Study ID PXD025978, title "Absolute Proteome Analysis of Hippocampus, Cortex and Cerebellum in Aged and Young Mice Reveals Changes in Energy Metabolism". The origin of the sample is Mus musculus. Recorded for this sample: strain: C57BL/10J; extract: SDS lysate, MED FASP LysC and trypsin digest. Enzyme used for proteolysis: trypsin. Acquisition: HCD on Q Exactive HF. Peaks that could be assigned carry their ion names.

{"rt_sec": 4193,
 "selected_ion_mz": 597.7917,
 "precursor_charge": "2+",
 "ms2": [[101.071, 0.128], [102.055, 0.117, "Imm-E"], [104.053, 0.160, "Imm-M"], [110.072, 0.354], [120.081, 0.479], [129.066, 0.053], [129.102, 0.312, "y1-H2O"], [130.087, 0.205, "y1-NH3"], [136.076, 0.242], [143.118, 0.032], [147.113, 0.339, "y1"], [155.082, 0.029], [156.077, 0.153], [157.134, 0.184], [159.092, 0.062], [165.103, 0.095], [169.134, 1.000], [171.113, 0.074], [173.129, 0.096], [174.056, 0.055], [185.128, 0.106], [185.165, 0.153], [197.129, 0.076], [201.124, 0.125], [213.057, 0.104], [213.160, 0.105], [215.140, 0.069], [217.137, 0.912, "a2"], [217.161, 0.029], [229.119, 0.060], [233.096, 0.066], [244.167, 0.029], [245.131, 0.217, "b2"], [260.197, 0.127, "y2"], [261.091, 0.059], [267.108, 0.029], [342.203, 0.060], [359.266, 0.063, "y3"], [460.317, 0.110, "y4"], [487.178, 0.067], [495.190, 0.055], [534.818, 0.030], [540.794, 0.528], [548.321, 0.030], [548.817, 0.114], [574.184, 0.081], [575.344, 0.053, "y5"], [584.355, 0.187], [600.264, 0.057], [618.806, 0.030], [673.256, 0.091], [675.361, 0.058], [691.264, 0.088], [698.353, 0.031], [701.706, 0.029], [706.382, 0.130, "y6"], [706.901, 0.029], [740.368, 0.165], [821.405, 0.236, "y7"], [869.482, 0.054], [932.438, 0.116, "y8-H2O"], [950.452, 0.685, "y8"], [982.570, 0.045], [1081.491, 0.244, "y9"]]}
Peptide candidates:
- LMEDMDTVIK 0.99
Modified residues: none
Elemental formula: C50H87N11O18S2
Calculated monoisotopic mass: 1193.5672 Da
Error: +1.4 ppm
Precursor neutral mass: 1193.569 Da
Residues whose order the peaks leave open: none